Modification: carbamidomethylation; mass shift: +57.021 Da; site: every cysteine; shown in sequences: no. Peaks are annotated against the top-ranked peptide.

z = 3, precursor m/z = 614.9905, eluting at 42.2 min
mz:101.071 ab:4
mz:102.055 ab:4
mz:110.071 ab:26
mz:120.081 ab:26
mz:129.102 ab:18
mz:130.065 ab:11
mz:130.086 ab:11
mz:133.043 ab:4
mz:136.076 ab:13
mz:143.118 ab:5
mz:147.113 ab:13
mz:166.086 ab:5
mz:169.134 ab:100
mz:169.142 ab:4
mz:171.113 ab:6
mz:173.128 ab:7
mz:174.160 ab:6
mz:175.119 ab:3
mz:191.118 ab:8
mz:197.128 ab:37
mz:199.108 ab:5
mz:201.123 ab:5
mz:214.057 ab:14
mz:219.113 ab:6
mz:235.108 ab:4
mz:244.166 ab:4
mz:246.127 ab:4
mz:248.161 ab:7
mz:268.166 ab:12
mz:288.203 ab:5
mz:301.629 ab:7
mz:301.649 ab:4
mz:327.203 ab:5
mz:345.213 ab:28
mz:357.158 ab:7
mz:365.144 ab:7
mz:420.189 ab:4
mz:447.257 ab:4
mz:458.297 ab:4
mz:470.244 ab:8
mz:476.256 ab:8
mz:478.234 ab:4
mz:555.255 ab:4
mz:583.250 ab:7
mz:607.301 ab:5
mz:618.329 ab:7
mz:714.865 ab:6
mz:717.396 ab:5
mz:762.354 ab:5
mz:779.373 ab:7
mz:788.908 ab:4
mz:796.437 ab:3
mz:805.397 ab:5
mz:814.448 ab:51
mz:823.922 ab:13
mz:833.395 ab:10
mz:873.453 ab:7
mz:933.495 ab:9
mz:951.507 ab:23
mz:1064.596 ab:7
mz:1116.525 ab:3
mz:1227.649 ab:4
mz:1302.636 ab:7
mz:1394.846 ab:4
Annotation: 110.071 is imm. H, 120.081 is imm. F, 129.102 is y1-H2O+, 130.086 is y1-NH3+, 133.043 is imm. C(cam), 136.076 is imm. Y, 143.118 is int. VA-CO, 147.113 is y1+, 169.134 is a2+, 171.113 is int. VA, 191.118 is int. AF-CO, 197.128 is b2+, 199.108 is int. PT, 219.113 is int. AF, 235.108 is int. FS, 248.161 is y2+, 268.166 is b3+, 327.203 is y3-H2O+, 345.213 is y3+, 357.158 is int. PVC, 365.144 is int. SNY, 420.189 is int. AFSN, 458.297 is y4+, 470.244 is int. PVCL, 476.256 is y8++, 618.329 is y5+, 714.865 is y12++, 717.396 is y6+, 779.373 is b7+, 796.437 is y7-H2O+, 814.448 is y7+, 823.922 is y14++, 873.453 is y15++, 933.495 is y8-H2O+, 951.507 is y8+, 1064.596 is y9+, 1227.649 is y10+
Peptide: PVAFSNYIHPVCLPTK [0.99]
PTMs: only the fixed ones
Chemical formula: C86H131N21O22S
Error: -0.1 ppm
Share of listed intensity explained: 77%
Protein match: Prothrombin (f2.S, Q6DFJ5)

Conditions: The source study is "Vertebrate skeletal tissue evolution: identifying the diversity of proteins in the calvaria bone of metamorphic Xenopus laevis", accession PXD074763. The material is from Xenopus laevis. Sample details: material: calvaria bone (frontoparietal); time: stage NF60 (metamorphic tadpole). Protease used: trypsin. Instrument: Q Exactive HF-X; fragmentation: HCD.